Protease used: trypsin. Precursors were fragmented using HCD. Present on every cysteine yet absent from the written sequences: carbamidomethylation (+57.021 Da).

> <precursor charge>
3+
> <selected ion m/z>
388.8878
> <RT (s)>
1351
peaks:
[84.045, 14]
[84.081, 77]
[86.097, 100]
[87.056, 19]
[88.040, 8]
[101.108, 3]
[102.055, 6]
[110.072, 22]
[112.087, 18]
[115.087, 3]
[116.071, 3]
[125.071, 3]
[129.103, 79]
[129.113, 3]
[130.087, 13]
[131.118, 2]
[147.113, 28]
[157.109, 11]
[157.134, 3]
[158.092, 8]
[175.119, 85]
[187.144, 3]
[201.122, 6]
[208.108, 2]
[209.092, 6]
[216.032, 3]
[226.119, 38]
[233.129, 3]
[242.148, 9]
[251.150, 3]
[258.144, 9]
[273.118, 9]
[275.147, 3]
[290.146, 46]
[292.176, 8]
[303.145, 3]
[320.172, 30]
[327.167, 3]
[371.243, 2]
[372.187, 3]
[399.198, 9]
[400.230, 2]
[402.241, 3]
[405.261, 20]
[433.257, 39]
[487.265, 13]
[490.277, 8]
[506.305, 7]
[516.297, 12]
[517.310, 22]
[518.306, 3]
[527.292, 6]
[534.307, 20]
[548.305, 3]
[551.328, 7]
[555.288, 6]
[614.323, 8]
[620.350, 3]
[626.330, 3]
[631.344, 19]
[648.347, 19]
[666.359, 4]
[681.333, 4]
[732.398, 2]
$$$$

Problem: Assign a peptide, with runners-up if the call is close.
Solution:
1. RYLTNKVDR 99%

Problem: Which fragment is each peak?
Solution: 84.081 = K-NH3 immonium | 86.097 = L/I immonium | 87.056 = N immonium | 88.040 = D immonium | 101.108 = K immonium | 112.087 = R-NH3 immonium | 129.113 = a1 | 157.109 = y1-H2O | 158.092 = y1-NH3 | 175.119 = y1 | 273.118 = y2-NH3 | 290.146 = y2 | 292.176 = a2 | 303.145 = b2-NH3 | 320.172 = b2 | 372.187 = y3-NH3 | 405.261 = a3 | 433.257 = b3 | 516.297 = b4-H2O | 517.310 = y4 | 534.307 = b4 | 614.323 = y5-NH3 | 620.350 = a5 | 648.347 = b5 | 732.398 = y6

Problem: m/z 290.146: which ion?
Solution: The peak at m/z 290.146 is y2: the last 2 residues (DR), charge 1+.

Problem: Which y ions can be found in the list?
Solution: y1, y2, y4 and y6.

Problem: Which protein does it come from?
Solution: Phosphoribosylformylglycinamidine synthase (PFAS, O15067), residues 678 to 686.